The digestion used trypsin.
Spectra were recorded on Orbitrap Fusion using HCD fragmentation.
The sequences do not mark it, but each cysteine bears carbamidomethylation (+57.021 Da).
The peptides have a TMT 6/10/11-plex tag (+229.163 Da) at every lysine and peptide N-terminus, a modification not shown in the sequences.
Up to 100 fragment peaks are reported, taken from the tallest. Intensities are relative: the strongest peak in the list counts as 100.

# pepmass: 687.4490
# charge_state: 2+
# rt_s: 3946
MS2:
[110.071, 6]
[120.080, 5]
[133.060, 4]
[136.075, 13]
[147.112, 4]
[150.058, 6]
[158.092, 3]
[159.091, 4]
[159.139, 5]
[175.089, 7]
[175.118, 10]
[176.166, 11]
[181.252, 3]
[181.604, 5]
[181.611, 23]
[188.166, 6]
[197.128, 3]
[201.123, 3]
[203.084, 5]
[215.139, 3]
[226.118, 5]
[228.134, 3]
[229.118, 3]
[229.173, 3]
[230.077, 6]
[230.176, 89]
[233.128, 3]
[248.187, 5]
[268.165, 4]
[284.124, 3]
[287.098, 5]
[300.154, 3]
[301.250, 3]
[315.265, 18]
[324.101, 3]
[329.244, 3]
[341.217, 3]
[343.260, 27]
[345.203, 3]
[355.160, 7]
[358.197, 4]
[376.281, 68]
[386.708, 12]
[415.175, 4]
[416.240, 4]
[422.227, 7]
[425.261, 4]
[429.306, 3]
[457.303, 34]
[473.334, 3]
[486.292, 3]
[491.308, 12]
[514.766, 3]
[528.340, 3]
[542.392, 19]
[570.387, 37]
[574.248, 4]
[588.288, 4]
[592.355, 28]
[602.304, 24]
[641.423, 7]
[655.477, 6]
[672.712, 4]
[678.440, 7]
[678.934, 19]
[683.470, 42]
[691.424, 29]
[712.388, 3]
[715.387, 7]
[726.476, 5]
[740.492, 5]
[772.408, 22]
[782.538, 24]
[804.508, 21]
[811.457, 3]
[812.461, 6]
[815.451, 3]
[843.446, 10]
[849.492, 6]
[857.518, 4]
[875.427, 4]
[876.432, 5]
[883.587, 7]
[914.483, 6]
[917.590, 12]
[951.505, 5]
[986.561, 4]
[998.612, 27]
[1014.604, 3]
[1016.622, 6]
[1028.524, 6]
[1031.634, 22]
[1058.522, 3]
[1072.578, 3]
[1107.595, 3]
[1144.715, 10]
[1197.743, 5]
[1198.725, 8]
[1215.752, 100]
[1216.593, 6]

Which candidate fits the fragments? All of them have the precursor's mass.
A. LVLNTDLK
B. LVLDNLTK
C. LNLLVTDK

Answer C: LNLLVTDK. Matched fragment ions of the b and y series: 4 for A, 4 for B and 14 for C.

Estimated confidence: 99%
Peak assignments: y1 at 376.281, b4 at 683.470, b3 at 570.387, b2 at 457.303, y4 at 691.424, y3 at 592.355, b7 at 998.612, b1 at 343.260, b5 at 782.538, y7 at 1031.634, y5 at 804.508, parent-NH3++ at 678.934, a3 at 542.392, a1 at 315.265, y6 at 917.590, y2 at 491.308, parent-H2O++ at 678.440, b6 at 883.587, a4 at 655.477, internal NL at 228.134, y7-NH3 at 1014.604, a2 at 429.306